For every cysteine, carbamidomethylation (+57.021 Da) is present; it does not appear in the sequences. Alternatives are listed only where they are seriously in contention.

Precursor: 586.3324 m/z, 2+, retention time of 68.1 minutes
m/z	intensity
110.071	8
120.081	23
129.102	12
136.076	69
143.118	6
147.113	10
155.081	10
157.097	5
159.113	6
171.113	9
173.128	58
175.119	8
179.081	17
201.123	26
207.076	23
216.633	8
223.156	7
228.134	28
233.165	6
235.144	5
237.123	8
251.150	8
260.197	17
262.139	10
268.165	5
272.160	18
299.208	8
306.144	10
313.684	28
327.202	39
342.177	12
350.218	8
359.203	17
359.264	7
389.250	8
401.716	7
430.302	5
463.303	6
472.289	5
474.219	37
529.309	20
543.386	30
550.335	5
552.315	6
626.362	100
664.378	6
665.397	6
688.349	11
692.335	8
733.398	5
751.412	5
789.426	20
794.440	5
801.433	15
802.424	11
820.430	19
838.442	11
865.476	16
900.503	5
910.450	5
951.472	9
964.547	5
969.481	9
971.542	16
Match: TVAVLTLPDDK, 99%
Molecular formula: C52H90N12O18
Theoretical neutral mass: 1170.6496 Da
Error: +0.5 ppm
Backbone bonds with an ion: 7 of 10
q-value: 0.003
Protein: Glycine cleavage system P protein (A0A0F7SPZ1)
Protein's organism: Phaffia rhodozyma
Measured neutral mass: 1170.650 Da
Specificity: one end was not made by the enzyme
Order not fixed by the main ion series: T1-V2, T6-L7, P8-D9
Assigned peaks: 129.10 y(1)-H2O; 147.11 y(1); 173.13 a(2); 201.12 b(2); 262.14 y(2); 272.16 b(3); 474.22 y(4); 688.35 y(6); 801.43 y(7); 900.50 y(8); 971.54 y(9)

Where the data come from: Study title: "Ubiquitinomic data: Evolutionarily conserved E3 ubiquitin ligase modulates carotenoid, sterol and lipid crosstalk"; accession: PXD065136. Origin (species): Phaffia rhodozyma. Experimental condition: strain: CBS 6938; material: cells; time: 12 h culture; extract: K-ε-GG ubiquitin remnant peptide enrichment. Protein digestion was performed with trypsin. Acquisition: HCD on Q Exactive HF-X.